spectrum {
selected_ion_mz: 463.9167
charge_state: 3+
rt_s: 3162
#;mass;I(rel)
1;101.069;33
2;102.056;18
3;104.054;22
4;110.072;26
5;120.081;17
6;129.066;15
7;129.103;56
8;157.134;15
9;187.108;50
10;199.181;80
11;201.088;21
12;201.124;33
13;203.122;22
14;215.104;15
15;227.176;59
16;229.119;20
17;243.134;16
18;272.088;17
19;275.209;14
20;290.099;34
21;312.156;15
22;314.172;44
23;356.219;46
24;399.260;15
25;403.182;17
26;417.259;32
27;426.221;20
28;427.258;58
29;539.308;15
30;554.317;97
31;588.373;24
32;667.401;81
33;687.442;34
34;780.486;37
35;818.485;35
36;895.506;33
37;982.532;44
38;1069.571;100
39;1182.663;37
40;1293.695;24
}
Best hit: EDIDVMVEALKK
ID confidence: 90%
Other candidates: none in contention
Precursor error: +4.4 ppm | Share of listed intensity explained: 15% | Measured neutral mass: 1388.728 Da
Assigned peaks: 129.103 [y1-18], 818.485 [y7], 687.442 [y6], 588.373 [y5], 104.054 [M immonium], 102.056 [a1], 275.209 [y2]
Further peaks fit a co-eluting peptide: IIEAIQLSSDILHNRK, charge 4, m/z 463.27; its peaks: 227.176 [b2], 356.219 [b3], 417.259 [y3], 427.258 [b4], 554.317 [y4], 667.401 [y5], 780.486 [y6], 895.506 [y7], 1069.571 [y9], 1182.663 [y10]

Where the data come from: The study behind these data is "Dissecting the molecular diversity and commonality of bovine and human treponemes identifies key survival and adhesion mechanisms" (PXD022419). Sample details: material: cell pellet. Proteolysis was carried out with trypsin. Acquisition instrument: Q Exactive.